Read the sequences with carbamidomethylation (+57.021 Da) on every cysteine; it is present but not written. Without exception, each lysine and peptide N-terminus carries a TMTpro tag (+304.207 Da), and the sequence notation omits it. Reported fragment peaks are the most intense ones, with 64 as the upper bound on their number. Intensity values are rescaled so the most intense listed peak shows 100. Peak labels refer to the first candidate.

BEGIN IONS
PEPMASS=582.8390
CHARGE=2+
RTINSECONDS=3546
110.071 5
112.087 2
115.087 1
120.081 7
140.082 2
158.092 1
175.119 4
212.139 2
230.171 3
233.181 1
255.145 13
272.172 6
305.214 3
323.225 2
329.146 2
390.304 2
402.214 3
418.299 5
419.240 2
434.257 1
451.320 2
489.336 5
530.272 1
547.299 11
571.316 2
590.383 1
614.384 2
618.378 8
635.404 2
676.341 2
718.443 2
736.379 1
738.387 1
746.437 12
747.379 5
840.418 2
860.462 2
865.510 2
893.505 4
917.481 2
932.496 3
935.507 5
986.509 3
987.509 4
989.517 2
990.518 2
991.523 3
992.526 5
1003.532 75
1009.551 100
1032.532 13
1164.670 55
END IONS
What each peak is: 112.087 [R-NH3 immonium], 120.081 [F immonium], 158.092 [y1-NH3], 175.119 [y1], 255.145 [y2-NH3], 272.172 [y2], 305.214 [intact tag], 329.146 [internal AEQ], 390.304 [a1], 402.214 [y3-NH3], 418.299 [b1], 419.240 [y3], 489.336 [b2], 530.272 [y4-NH3], 547.299 [y4], 590.383 [a3], 618.378 [b3], 676.341 [y5], 718.443 [a4], 746.437 [b4], 747.379 [y6], 865.510 [a5], 893.505 [b5], 1164.670 [parent]
Potential peptides:
1) LAEQFPR - firm
Modifications: only the fixed ones
Elemental formula: C47[13C]7H86N12[15N]2O14
Theoretical neutral mass: 1163.6623 Da
Explained intensity: 39%
Bond coverage: 6 of 6
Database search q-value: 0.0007
Species: Rattus norvegicus
Residues the ladder does not order: none

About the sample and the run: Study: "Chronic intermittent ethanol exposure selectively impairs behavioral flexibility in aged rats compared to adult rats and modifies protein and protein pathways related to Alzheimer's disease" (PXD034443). Sample from Rattus norvegicus. The peptides result from digestion with trypsin. MS instrument: Q Exactive HF.